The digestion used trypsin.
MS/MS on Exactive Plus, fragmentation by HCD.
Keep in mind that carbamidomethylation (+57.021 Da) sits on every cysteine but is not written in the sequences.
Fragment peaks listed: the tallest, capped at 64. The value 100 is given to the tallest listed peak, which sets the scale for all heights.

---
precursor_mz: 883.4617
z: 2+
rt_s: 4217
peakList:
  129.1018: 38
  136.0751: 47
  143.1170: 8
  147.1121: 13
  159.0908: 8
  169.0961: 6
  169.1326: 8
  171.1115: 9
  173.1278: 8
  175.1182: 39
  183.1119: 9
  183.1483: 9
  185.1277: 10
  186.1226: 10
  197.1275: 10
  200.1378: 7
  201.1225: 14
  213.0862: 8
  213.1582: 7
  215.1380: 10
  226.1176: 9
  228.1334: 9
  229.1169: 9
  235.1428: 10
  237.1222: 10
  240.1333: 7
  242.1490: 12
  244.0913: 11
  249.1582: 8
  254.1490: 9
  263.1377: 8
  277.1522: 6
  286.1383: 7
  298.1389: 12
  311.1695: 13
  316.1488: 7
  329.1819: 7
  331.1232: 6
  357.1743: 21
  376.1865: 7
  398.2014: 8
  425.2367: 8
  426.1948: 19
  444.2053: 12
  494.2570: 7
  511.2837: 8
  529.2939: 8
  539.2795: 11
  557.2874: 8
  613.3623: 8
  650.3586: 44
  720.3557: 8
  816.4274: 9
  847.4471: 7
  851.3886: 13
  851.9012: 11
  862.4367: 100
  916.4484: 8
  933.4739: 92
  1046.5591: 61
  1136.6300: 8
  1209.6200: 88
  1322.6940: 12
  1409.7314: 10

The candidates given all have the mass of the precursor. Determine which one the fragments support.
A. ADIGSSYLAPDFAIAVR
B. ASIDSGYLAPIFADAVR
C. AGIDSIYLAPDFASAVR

Option C: AGIDSIYLAPDFASAVR. The matched b and y ions number 5 for A, 1 for B and 13 for C.

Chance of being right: 99%
Annotated peaks: 136.0751 = immonium Y, 143.1170 = internal-GI-CO, 169.0961 = internal-AP, 171.1115 = internal-GI, 173.1278 = internal-SI-CO, 175.1182 = y1, 183.1119 = internal-SI-H2O, 185.1277 = internal-LA, 201.1225 = internal-SI, 213.0862 = internal-PD, 229.1169 = internal-ID, 242.1490 = b3, 249.1582 = internal-IY-CO, 277.1522 = internal-IY, 286.1383 = internal-GID, 298.1389 = internal-IDS-H2O, 316.1488 = internal-IDS, 329.1819 = a4, 357.1743 = b4, 426.1948 = b5-H2O, 444.2053 = b5, 529.2939 = a6, 539.2795 = b6-H2O, 557.2874 = b6, 650.3586 = y6, 720.3557 = b7, 862.4367 = y8, 916.4484 = y9-NH3, 933.4739 = y9, 1046.5591 = y10, 1209.6200 = y11, 1322.6940 = y12, 1409.7314 = y13